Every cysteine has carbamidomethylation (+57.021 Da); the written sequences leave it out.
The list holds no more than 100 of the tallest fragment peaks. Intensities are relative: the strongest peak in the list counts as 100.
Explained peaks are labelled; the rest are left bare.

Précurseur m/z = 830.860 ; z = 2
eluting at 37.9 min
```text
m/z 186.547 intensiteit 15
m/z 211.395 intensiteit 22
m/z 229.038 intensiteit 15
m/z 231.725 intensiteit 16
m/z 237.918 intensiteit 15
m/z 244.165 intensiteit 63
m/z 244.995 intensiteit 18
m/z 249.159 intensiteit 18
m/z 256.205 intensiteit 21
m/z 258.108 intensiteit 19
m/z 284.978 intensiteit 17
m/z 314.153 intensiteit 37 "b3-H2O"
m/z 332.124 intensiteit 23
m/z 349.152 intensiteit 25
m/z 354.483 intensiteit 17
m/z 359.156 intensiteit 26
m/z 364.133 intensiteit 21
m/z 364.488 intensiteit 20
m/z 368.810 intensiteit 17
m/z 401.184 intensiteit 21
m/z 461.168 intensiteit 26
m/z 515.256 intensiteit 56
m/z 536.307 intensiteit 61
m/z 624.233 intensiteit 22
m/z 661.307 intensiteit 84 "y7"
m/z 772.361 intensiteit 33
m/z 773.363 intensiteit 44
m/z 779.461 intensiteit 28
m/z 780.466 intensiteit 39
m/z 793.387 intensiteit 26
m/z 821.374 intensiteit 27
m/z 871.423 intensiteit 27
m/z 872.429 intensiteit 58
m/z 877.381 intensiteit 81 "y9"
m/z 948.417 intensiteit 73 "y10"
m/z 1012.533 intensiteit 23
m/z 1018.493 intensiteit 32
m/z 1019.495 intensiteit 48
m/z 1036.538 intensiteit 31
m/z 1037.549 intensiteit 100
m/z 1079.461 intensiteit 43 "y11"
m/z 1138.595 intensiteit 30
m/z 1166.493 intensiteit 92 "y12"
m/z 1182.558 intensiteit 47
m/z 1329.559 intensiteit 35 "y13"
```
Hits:
  MSIYSMASEPGMGGSR	90%
Chemical formula: C67H109N19O24S3 | Theoretical neutral mass: 1659.7055 Da | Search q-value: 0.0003 | Residues whose order the peaks leave open: M1-I3, S8-E9, P10-R16
Another precursor seems to contribute: QGYEYFVQEPNER [z=2] - b3 349.152, y4 515.256, y6 772.361, y7 871.423, y8 1018.493

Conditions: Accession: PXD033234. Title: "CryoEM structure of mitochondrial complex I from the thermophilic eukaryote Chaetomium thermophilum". The sample was obtained from Thermochaetoides thermophila. Peptides were produced with trypsin as the protease. Instrument: Orbitrap Fusion Lumos; fragmentation: HCD.